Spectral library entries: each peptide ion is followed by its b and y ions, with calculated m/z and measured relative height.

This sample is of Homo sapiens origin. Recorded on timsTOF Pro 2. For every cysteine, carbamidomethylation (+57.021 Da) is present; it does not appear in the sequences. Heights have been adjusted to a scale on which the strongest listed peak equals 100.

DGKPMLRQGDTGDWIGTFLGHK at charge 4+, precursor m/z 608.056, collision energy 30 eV
284.172,12 <y2>|301.151,12 <b3>|341.193,15 <y3>|380.211,42 <y7^2>|436.753,21 <y8^2>|454.277,17 <y4>|549.772,14 <b10^2>|587.306,24 <y10^2>
600.296,18 <b11^2>|601.346,26 <y5>|628.806,22 <b12^2>|642.328,12 <b6>|686.320,75 <b13^2>|702.393,25 <y6>|759.415,100 <y7>|779.359,19 <b14^2>
798.429,10 <b7>|835.901,19 <b15^2>|872.499,2 <y8>|1058.578,8 <y9>|1065.033,14 <y19^2>|1371.632,6 <b13>

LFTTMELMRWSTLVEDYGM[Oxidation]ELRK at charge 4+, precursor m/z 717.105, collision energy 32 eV
362.207,52 <b3>|456.734,51 <y7^2>|545.341,78 <y4>|628.303,99 <y10^2>|749.397,36 <y6>|912.461,61 <y7>|1072.037,100 <y17^2>|1156.530,39 <y9>
1255.599,16 <y10>

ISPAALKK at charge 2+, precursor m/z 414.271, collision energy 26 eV
201.123,32 <b2>|275.208,28 <y2>|369.213,18 <b4>|388.292,36 <y3>|440.250,23 <b5>|459.329,39 <y4>|530.366,50 <y5>|627.419,73 <y6>
714.451,100 <y7>

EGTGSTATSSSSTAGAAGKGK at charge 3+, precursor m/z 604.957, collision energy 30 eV
460.288,81 <y5>|554.783,20 <y13^2>|588.346,96 <y7>|604.257,36 <b7>|605.307,100 <y14^2>|640.826,73 <y15^2>|659.383,69 <y8>|691.350,80 <y16^2>
734.866,100 <y17^2>|760.431,22 <y9>|763.376,98 <y18^2>|847.463,33 <y10>|879.369,85 <b10>|934.495,49 <y11>|1021.527,40 <y12>|1108.559,32 <y13>

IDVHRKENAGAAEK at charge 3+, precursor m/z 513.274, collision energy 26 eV
229.118,70 <b2>|375.224,100 <b6^2>|439.746,52 <b7^2>|459.238,27 <y9^2>|465.246,37 <b4>|496.767,70 <b8^2>|532.286,55 <b9^2>|537.289,82 <y10^2>
546.288,68 <y6>|560.797,72 <b10^2>|596.315,68 <b11^2>|605.818,89 <y11^2>|631.834,74 <b12^2>|655.352,47 <y12^2>|696.355,95 <b13^2>|712.866,72 <y13^2>
789.374,34 <y8>|878.484,21 <b7>

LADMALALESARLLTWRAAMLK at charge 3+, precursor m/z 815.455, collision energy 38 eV
300.155,38 <b3>|431.196,23 <b4>|502.233,22 <b5>|545.315,21 <y9^2>|615.317,17 <b6>|679.908,9 <y11^2>|686.354,19 <b7>|715.427,15 <y12^2>
758.943,23 <y13^2>|799.438,18 <b8>|823.464,24 <y14^2>|880.006,23 <y15^2>|915.525,22 <y16^2>|928.481,12 <b9>|956.527,33 <b17^2>|972.067,31 <y17^2>
976.540,15 <y8>|1007.585,44 <y18^2>|1015.513,24 <b10>|1073.105,100 <y19^2>|1089.624,14 <y9>|1093.085,25 <b20^2>|1130.619,26 <y20^2>|1149.627,14 <b21^2>
1166.137,34 <y21^2>

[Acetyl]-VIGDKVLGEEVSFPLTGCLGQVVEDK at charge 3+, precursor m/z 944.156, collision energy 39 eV
524.261,47 <y9^2>|634.840,70 <b12^2>|654.382,36 <b6>|767.466,40 <b7>|824.488,37 <b8>|939.469,42 <y17^2>|1032.501,100 <y19^2>|1089.043,35 <y20^2>
1104.535,60 <y10>|1181.641,51 <b11>

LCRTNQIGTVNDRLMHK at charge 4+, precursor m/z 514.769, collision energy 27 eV
274.122,28 <b2>|284.172,17 <y2>|323.160,25 <b5^2>|342.702,48 <y5^2>|387.190,31 <b6^2>|430.223,33 <b3>|443.732,43 <b7^2>|506.771,52 <y8^2>
531.271,22 <b4>|557.295,44 <y9^2>|585.806,100 <y10^2>|642.348,58 <y11^2>|645.314,31 <b5>|684.397,20 <y5>|773.372,39 <b6>|821.428,27 <b14^2>
886.456,21 <b7>|913.467,25 <y7>|1012.536,6 <y8>|1113.583,17 <y9>|1170.605,10 <y10>